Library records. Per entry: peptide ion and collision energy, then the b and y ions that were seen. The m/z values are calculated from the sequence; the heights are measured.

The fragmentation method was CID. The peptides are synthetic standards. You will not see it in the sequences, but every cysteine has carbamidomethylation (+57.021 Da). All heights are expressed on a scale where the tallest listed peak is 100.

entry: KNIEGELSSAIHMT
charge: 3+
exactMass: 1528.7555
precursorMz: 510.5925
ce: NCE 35
peaks:
  243.140: 1  # b4++
  243.145: 1  # b2
  251.106: 5  # y2
  251.128: 5  # y4++
  286.647: 2  # y5++
  330.163: 9  # y6++
  336.172: 3  # b6++
  356.229: 5  # b3
  373.679: 10  # y7++
  388.165: 10  # y3
  392.714: 13  # b7++
  430.221: 8  # y8++
  436.230: 26  # b8++
  479.746: 19  # b9++
  485.272: 17  # b4
  494.742: 25  # y9++
  501.249: 100  # y4
  515.264: 6  # b10++
  523.253: 3  # y10++
  542.293: 3  # b5
  571.806: 8  # b11++
  572.286: 24  # y5
  640.336: 16  # b12++
  644.316: 6  # y12++
  659.318: 23  # y6
  671.336: 28  # b6
  701.338: 5  # y13++
  705.856: 36  # b13++
  746.350: 14  # y7
  784.420: 13  # b7
  859.434: 1  # y8
  871.452: 4  # b8
  958.484: 1  # b9
  988.477: 1  # y9
  1029.521: 1  # b10
  1174.541: 1  # y11

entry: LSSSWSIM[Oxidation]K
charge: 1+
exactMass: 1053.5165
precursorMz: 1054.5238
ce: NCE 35
peaks:
  294.148: 5  # y2
  375.187: 10  # b4
  407.232: 23  # y3
  494.264: 66  # y4
  561.267: 19  # b5
  648.299: 12  # b6
  680.344: 100  # y5
  761.383: 46  # b7
  767.376: 38  # y6
  854.408: 74  # y7
  908.418: 20  # b8
  941.440: 7  # y8

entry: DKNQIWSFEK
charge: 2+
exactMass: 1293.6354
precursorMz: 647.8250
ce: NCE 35
peaks:
  244.129: 16  # b2
  276.155: 8  # y2
  300.161: 1  # b5++
  358.172: 11  # b3
  393.201: 2  # b6++
  405.213: 2  # y6++
  423.224: 9  # y3
  436.717: 6  # b7++
  469.243: 13  # y7++
  486.231: 11  # b4
  510.251: 38  # b8++
  510.256: 38  # y4
  526.264: 14  # y8++
  590.311: 100  # y9++
  599.315: 29  # b5
  696.335: 62  # y5
  785.394: 16  # b6
  809.419: 33  # y6
  872.426: 6  # b7
  937.478: 23  # y7
  1019.495: 5  # b8
  1051.521: 49  # y8
  1148.537: 23  # b9
  1179.616: 1  # y9

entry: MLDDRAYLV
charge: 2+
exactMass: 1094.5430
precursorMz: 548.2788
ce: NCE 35
peaks:
  231.170: 18  # y2
  245.132: 9  # b2
  311.190: 1  # y5++
  316.147: 1  # b5++
  360.159: 3  # b3
  368.703: 1  # y6++
  394.234: 3  # y3
  426.217: 1  # y7++
  433.197: 20  # b7++
  465.271: 3  # y4
  482.759: 4  # y8++
  489.739: 100  # b8++
  621.372: 2  # y5
  631.287: 4  # b5
  702.324: 9  # b6
  736.399: 4  # y6
  851.426: 35  # y7
  865.387: 64  # b7
  964.510: 6  # y8
  978.471: 33  # b8

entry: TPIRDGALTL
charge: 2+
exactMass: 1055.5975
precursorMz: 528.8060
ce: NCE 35
peaks:
  199.108: 2  # b2
  233.150: 44  # y2
  312.192: 4  # b3
  320.674: 1  # b6++
  346.234: 5  # y3
  356.193: 1  # b7++
  373.214: 1  # y7++
  412.735: 18  # b8++
  417.271: 1  # y4
  429.756: 4  # y8++
  463.259: 100  # b9++
  468.293: 10  # b4
  474.292: 1  # y5
  478.282: 19  # y9++
  583.320: 3  # b5
  589.319: 3  # y6
  640.341: 4  # b6
  711.378: 20  # b7
  745.420: 8  # y7
  824.462: 100  # b8
  858.504: 6  # y8
  925.510: 15  # b9
  955.557: 1  # y9

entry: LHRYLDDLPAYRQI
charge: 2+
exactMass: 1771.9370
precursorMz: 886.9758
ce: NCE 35
peaks:
  251.150: 1  # b2
  407.251: 3  # b3
  416.262: 1  # y3
  430.753: 1  # y7++
  488.267: 1  # y8++
  545.780: 1  # y9++
  562.298: 1  # b9++
  570.315: 2  # b4
  579.325: 1  # y4
  602.322: 1  # y10++
  650.362: 1  # y5
  679.349: 3  # b11++
  683.399: 4  # b5
  747.415: 18  # y6
  757.399: 15  # b12++
  798.426: 78  # b6
  821.428: 2  # b13++
  830.434: 46  # y13++
  860.499: 100  # y7
  913.453: 98  # b7
  975.526: 56  # y8
  1026.537: 7  # b8
  1090.553: 3  # y9
  1123.589: 1  # b9
  1194.627: 3  # b10
  1203.637: 2  # y10
  1357.690: 2  # b11
  1366.700: 4  # y11

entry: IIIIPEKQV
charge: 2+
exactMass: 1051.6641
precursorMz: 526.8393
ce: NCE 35
peaks:
  227.175: 34  # b2
  246.145: 1  # y2
  252.145: 1  # y4++
  300.671: 3  # y5++
  340.259: 45  # b3
  357.213: 1  # y6++
  374.240: 1  # y3
  413.755: 4  # y7++
  453.344: 46  # b4
  468.300: 12  # b8++
  470.297: 1  # y8++
  550.396: 1  # b5
  600.335: 100  # y5
  679.439: 1  # b6
  713.419: 25  # y6
  807.534: 7  # b7
  826.503: 54  # y7
  935.592: 13  # b8
  939.587: 1  # y8

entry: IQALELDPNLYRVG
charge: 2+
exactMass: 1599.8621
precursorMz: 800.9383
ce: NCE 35
peaks:
  242.150: 6  # b2
  313.187: 13  # b3
  331.209: 11  # y3
  426.271: 7  # b4
  467.243: 1  # y8++
  494.272: 25  # y4
  555.314: 17  # b5
  588.306: 1  # y10++
  607.356: 7  # y5
  668.398: 19  # b6
  680.367: 4  # y12++
  713.888: 42  # b12++
  721.399: 3  # y6
  744.396: 6  # y13++
  763.422: 31  # b13++
  783.425: 56  # b7
  818.452: 100  # y7
  880.477: 1  # b8
  933.479: 63  # y8
  994.520: 4  # b9
  1046.563: 41  # y9
  1107.604: 18  # b10
  1175.605: 34  # y10
  1270.668: 12  # b11
  1288.690: 13  # y11
  1359.727: 29  # y12
  1426.769: 1  # b12

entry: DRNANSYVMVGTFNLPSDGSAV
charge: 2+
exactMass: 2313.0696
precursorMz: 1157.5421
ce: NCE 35
peaks:
  333.177: 1  # y4
  386.178: 1  # b3
  448.204: 2  # y5
  457.215: 1  # b4
  535.236: 1  # y6
  571.258: 6  # b5
  604.280: 1  # b11++
  632.289: 100  # y7
  658.290: 5  # b6
  728.338: 1  # b13++
  745.373: 19  # y8
  785.359: 2  # b14++
  821.354: 18  # b7
  841.901: 5  # b15++
  859.416: 13  # y9
  890.428: 2  # b16++
  920.422: 82  # b8
  933.944: 2  # b17++
  991.457: 7  # b18++
  1006.484: 17  # y10
  1019.968: 3  # b19++
  1051.463: 60  # b9
  1063.484: 7  # b20++
  1099.003: 20  # b21++
  1100.029: 17  # y21++
  1107.532: 12  # y11
  1150.531: 15  # b10
  1164.553: 3  # y12
  1207.552: 12  # b11
  1263.622: 31  # y13
  1308.600: 27  # b12
  1394.662: 47  # y14
  1455.669: 23  # b13
  1493.730: 12  # y15
  1569.711: 18  # b14
  1656.794: 3  # y16
  1682.796: 100  # b15
  1743.826: 2  # y17
  1779.848: 1  # b16
  1857.869: 2  # y18
  1866.880: 2  # b17
  1928.906: 1  # y19
  1981.907: 1  # b18

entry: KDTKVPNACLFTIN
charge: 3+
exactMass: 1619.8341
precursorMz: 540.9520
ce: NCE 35
peaks:
  173.092: 1  # b3++
  237.140: 1  # b4++
  244.129: 1  # b2
  246.145: 2  # y2
  335.200: 1  # b6++
  345.177: 1  # b3
  347.193: 1  # y3
  392.222: 1  # b7++
  473.272: 1  # b4
  494.261: 1  # y4
  507.755: 1  # b9++
  564.298: 1  # b10++
  572.340: 1  # b5
  607.345: 1  # y5
  637.832: 7  # b11++
  638.840: 8  # y11++
  669.393: 1  # b6
  688.356: 29  # b12++
  689.363: 7  # y12++
  744.898: 100  # b13++
  767.376: 1  # y6
  783.436: 1  # b7
  838.413: 1  # y7
  854.473: 1  # b8
  952.456: 1  # y8
  1049.508: 1  # y9
  1127.588: 1  # b10
  1375.704: 1  # b12

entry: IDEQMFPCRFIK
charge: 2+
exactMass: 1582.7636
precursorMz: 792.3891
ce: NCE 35
peaks:
  260.197: 2  # y2
  358.161: 4  # b3
  407.265: 4  # y3
  410.729: 1  # y6++
  484.263: 2  # y7++
  486.219: 7  # b4
  549.783: 2  # y8++
  563.366: 4  # y4
  589.260: 7  # b9++
  613.812: 19  # y9++
  617.260: 12  # b5
  662.794: 7  # b10++
  678.334: 100  # y10++
  719.336: 7  # b11++
  723.397: 5  # y5
  735.847: 19  # y11++
  764.328: 22  # b6
  820.450: 84  # y6
  861.381: 1  # b7
  967.518: 37  # y7
  1021.412: 1  # b8
  1098.559: 16  # y8
  1177.513: 6  # b9
  1226.617: 3  # y9
  1324.581: 10  # b10
  1355.660: 1  # y10
  1437.665: 22  # b11